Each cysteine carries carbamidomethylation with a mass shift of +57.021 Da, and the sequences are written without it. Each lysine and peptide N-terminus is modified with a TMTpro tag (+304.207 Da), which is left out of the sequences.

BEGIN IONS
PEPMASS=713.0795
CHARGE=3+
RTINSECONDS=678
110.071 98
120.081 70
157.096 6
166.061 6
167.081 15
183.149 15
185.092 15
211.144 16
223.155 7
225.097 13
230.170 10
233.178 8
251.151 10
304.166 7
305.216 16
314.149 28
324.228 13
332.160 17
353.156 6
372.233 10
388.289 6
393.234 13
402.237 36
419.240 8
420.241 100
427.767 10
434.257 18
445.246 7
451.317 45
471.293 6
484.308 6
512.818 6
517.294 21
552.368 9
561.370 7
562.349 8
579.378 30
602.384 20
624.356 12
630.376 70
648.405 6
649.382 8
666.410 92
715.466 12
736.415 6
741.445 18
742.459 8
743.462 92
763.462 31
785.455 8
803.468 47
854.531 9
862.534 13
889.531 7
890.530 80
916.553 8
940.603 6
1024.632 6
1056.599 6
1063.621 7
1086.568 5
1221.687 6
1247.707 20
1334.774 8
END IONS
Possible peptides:
1) DPILFPSFIHSQK | very high, 99%
Calculated monoisotopic mass: 2136.2229 Da
Intensity explained: 85%
Bonds covered: 11 of 12
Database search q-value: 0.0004
Organism: Homo sapiens
Assigned peaks: b1 420.241 | imm. H 110.071 | b4 743.462 | y3 666.410 | b5 890.530 | imm. F 120.081 | b3 630.376 | y4 803.468 | y1 451.317 | y4²⁺ 402.237 | y2 579.378 | int FPS-H2O 314.149 | b2 517.294 | y8 1247.707 | a3 602.384 | int FPS 332.160 | int PI 211.144 | cleaved tag 305.216 | int PS-H2O 167.081 | int PI-CO 183.149 | int PS 185.092 | int HS 225.097 | int PIL 324.228 | a5 862.534 | y4-H2O²⁺ 393.234 | a4 715.466 | y8²⁺ 624.356 | int IH 251.151 | y4-H2O 785.455 | y3-NH3 649.382 | y5 916.553 | b9 1334.774 | y2-NH3 562.349 | y6 1063.621 | y2-H2O 561.370 | int IH-CO 223.155 | int LFPS 445.246 | b7-H2O 1056.599 | int PILF 471.293 | b8 1221.687 | int PS-CO 157.096 | int HSQ 353.156 | b10²⁺ 736.415 | y3-H2O 648.405

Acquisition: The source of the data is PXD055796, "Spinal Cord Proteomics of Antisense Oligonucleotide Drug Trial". Organism: Homo sapiens. Experimental condition: run type: fraction series; material: spinal cord tissue; extract: high-pH reversed-phase peptide fraction; fraction: 28. The proteins had been digested by trypsin. Acquired on Orbitrap Astral with HCD.